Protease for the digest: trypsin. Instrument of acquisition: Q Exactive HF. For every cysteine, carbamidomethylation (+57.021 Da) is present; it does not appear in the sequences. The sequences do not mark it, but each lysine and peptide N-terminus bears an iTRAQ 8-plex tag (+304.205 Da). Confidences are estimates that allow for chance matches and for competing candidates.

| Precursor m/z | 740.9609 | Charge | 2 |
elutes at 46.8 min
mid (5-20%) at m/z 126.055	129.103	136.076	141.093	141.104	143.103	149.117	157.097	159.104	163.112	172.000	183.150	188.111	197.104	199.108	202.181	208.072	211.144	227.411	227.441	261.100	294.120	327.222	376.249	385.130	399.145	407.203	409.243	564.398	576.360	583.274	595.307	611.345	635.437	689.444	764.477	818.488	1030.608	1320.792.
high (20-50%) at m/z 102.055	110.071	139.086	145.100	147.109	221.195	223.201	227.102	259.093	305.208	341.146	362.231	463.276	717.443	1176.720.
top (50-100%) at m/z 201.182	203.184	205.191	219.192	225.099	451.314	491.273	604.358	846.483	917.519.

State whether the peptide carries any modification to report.
No modifications to list.

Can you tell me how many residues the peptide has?
8 residues long.

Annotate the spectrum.
y1: 451.314
y2: 564.398
y3: 635.437
y4: 764.477
b1: 362.231
b2: 491.273
b3: 604.358
b4: 717.443
b5: 846.483
b6: 917.519
b7: 1030.608
a2: 463.276
a3: 576.360
a4: 689.444
a5: 818.488
imm. E: 102.055
tag ion: 305.208

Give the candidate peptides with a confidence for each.
GELLEAIK, probability 99%

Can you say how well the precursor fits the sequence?
The deviation from the calculated m/z of 740.9634 is -3.3 ppm.